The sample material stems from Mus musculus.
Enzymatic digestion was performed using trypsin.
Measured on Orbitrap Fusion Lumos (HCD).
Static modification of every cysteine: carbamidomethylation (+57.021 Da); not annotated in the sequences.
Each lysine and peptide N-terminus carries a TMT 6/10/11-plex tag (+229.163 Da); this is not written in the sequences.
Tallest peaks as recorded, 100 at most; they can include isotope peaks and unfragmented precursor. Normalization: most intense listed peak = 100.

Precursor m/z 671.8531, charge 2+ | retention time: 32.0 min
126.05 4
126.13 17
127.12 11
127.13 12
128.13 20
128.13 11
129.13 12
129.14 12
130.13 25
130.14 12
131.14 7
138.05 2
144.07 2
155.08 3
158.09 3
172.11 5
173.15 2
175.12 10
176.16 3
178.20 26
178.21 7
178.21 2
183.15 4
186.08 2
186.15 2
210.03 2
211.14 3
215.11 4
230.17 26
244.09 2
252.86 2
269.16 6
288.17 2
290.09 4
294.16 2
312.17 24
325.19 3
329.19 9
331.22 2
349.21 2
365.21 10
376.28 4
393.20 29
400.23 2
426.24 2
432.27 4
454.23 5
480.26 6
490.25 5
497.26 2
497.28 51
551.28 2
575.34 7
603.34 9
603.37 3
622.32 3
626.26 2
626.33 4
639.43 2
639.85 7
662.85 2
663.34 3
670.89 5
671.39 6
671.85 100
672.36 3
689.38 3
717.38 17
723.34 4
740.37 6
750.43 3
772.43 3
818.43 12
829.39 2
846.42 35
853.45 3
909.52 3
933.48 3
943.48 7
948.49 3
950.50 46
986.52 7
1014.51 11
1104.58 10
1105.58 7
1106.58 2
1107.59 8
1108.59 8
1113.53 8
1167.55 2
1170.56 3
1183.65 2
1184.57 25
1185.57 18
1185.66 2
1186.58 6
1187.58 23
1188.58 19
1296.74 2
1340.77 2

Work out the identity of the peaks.
671.85 [prec++], 497.28 [y5], 950.50 [y9], 846.42 [b5], 393.20 [b1], 230.17 [cleaved tag], 130.13 [reporter ion], 312.17 [y3-NH3], 128.13 [reporter ion], 126.13 [reporter ion], 717.38 [b4], 130.14 [reporter ion], 127.13 [reporter ion], 129.14 [reporter ion], 818.43 [a5], 129.13 [reporter ion], 128.13 [reporter ion], 127.12 [reporter ion], 1014.51 [b7], 175.12 [y1], 365.21 [a1], 603.34 [b3], 329.19 [y3], 986.52 [a7], 131.14 [reporter ion], 943.48 [b6], 575.34 [a3], 740.37 [y7], 480.26 [y5-NH3], 490.25 [b2], 454.23 [int(PINE)], 626.33 [y6], 215.11 [y2-NH3], 723.34 [y7-NH3], 183.15 [int(PI-CO)], 853.45 [y8], 933.48 [y9-NH3], 689.38 [a4], 622.32 [int(PINEPA)], 325.19 [int(PIN)], 211.14 [int(PI)], 672.36 [prec++ 13C], 155.08 [int(PG)], 663.34 [prec-NH3++], 158.09 [y1-NH3], 400.23 [y4], 662.85 [prec-H2O++], 829.39 [b5-NH3], 244.09 [int(NE)], 551.28 [int(PINEP)]

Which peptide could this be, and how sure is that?
M[+31.9898]PINEPAPGR (prob. 0.90)

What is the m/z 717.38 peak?
m/z 717.38 is due to b4, that is, the first 4 residues (MPIN), charge 1+.

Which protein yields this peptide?
4-hydroxyphenylpyruvate dioxygenase (Hpd, P49429), residues 238 to 247.

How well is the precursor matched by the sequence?
The theoretical m/z is 671.8530, which gives an error of +0.2 ppm.